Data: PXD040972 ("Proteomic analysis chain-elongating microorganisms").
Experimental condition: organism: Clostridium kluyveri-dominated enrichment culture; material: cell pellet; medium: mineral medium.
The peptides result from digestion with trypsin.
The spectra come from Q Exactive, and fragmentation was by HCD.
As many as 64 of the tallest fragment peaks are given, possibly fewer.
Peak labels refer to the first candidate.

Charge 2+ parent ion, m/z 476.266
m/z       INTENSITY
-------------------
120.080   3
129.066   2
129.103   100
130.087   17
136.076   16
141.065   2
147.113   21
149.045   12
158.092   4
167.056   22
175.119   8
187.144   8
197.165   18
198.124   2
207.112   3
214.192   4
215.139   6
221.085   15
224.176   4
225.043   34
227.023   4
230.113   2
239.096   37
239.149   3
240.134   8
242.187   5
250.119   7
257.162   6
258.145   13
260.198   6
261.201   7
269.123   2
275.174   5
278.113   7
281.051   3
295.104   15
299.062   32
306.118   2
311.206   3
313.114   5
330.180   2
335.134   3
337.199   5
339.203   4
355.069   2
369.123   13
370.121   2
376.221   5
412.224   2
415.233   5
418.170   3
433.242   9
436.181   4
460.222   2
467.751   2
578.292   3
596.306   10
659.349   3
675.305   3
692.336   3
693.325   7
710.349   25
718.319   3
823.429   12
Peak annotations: y1-H2O 129.103, y1-NH3 130.087, Y immonium 136.076, y1 147.113, a2 214.192, b2-H2O 224.176, b2 242.187, y2-H2O 257.162, y2-NH3 258.145, y2 275.174, b6-H2O(2+) 330.180, internal NYG 335.134, b3-NH3 339.203, y3 376.221, y7(2+) 412.224, y4-H2O 415.233, y4 433.242, prec-NH3(2+) 467.751, y5-H2O 578.292, y5 596.306, b6-H2O 659.349, y6-H2O 692.336, y6-NH3 693.325, y6 710.349, y7 823.429
Plausible peptides:
1. KINYGTQK (99%)
PTMs: none
Share of listed intensity explained: 47%
Bonds covered: 7 of 7
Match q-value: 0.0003
Residues the ladder does not order: none